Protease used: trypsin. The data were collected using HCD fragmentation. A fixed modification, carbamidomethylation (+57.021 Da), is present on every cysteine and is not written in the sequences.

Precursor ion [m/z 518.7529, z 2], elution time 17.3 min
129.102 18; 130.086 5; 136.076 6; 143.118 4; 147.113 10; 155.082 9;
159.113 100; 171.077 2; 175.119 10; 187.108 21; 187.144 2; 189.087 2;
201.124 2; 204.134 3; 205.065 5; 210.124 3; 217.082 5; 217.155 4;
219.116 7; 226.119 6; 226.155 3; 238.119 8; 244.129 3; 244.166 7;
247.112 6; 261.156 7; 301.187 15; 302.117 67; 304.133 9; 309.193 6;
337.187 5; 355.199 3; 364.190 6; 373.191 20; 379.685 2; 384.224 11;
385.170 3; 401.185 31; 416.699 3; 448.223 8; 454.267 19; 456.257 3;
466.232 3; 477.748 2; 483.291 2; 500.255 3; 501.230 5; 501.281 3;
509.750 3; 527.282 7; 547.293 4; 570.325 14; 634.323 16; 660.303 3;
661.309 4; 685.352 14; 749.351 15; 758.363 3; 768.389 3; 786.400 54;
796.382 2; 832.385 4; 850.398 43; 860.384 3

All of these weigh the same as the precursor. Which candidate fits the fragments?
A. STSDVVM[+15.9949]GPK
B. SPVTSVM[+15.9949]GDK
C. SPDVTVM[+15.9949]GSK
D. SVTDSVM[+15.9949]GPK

D, namely SVTDSVM[+15.9949]GPK.

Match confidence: very high
Assigned peaks: 147.113 (y1), 244.166 (y2), 301.187 (y3), 448.223 (y4), 547.293 (y5), 634.323 (y6), 749.351 (y7), 850.398 (y8), 187.108 (b2), 129.102 (y1-H2O), 130.086 (y1-NH3), 226.155 (y2-H2O), 384.224 (y4-CH4SO), 483.291 (y5-CH4SO), 570.325 (y6-CH4SO), 685.352 (y7-CH4SO), 786.400 (y8-CH4SO), 832.385 (y8-H2O), 416.699 (y8-H2O++), 466.232 (y9-H2O++), 385.170 (b4-H2O), 159.113 (a2), 509.750 (parent-H2O++), 302.117 (internal-M[+15.9949]GP), 304.133 (internal-VM[+15.9949]G), 401.185 (internal-VM[+15.9949]GP)